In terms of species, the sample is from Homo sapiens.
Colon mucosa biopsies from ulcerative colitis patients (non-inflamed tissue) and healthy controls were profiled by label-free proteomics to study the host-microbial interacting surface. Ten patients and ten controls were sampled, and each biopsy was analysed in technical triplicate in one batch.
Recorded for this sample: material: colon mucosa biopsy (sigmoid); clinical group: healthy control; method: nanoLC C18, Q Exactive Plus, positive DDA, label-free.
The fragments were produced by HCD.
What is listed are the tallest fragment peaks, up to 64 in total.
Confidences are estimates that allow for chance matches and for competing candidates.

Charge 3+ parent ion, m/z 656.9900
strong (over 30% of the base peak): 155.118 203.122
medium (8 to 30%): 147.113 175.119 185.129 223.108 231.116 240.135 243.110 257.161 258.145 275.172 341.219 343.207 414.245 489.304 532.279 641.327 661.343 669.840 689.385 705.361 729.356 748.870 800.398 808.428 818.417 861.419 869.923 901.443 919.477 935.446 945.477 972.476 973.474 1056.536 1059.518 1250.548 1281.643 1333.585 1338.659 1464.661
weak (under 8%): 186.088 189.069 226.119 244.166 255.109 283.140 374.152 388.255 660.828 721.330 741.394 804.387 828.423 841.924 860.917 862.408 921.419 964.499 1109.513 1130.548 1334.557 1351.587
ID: VMGGQSAGPQHTEAETIQK
Conf.: 99%
Molecular formula: C81H133N25O30S
Calculated mass: 1967.9371 Da
Intensity explained: 54%
Protein: General vesicular transport factor p115 (USO1, O60763)
Neutral mass: 1967.948 Da
Interpreted peaks:
y1+	147.11
int GQ	186.09
int MG	189.07
a2+	203.12
int PQ	226.12
b2+	231.12
int GGQ	243.11
y2-H2O+	257.16
y2-NH3+	258.15
y2+	275.17
int GPQ	283.14
int MGGQ	374.15
y3+	388.26
y4+	489.30
y11++	641.33
y12-H2O++	660.83
y12++	669.84
y6+	689.39
y13++	705.36
y14++	748.87
y15-NH3++	804.39
y7+	818.42
y17-H2O++	860.92
y17-NH3++	861.42
y17++	869.92
y8+	919.48
y18++	935.45
y9+	1056.54
y11+	1281.64
b14-H2O+	1333.59
y12+	1338.66